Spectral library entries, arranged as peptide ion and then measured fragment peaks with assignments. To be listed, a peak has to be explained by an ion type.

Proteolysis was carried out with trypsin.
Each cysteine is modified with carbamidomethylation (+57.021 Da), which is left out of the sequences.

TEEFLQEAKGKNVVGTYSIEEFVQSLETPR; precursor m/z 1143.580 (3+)
242.150 8 LQ internal
249.124 8 EF-CO internal
255.145 11 y2-NH3
272.172 33 y2
277.118 15 EF internal
314.216 3 KGK internal
329.147 4 QEA internal
342.130 15 b3-H2O
360.140 87 b3
373.220 32 y3
388.151 5 EEF-H2O internal
389.221 3 FLQ internal
390.202 5 EFL internal
406.159 8 EEF internal
479.212 4 a4
502.260 9 y4
507.207 34 b4
518.260 4 EFLQ internal
592.295 5 a5
602.282 14 b5-H2O
615.348 29 y5
620.294 4 b5
702.376 79 y6
748.358 4 b6
813.416 21 y7-NH3
830.437 94 y7
929.502 51 y8
1076.577 98 y9
1205.619 100 y10
1316.653 6 y11-H2O
1317.634 15 y11-NH3
1334.665 72 y11
1447.723 30 y12
1474.743 7 b13
1534.777 57 y13
1697.840 16 y14
1855.885 29 y16
Posterior probability: 99%

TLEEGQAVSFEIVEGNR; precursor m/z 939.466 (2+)
175.119 39 y1
186.088 7 GQ internal
187.071 3 EG internal
187.108 51 VS internal
187.144 45 a2
197.128 5 b2-H2O
213.162 4 IV internal
215.139 36 b2
229.118 5 VE internal
241.081 10 EE-H2O internal
259.092 4 EE internal
272.131 3 y2-NH3
297.121 8 EGQ-H2O internal
315.131 7 EGQ internal
344.184 9 b3
346.182 26 y3
475.224 9 y4
687.374 16 y6
711.328 7 b7-H2O
1050.519 100 y9
1149.597 30 y10
1220.633 37 y11
Posterior probability: 99%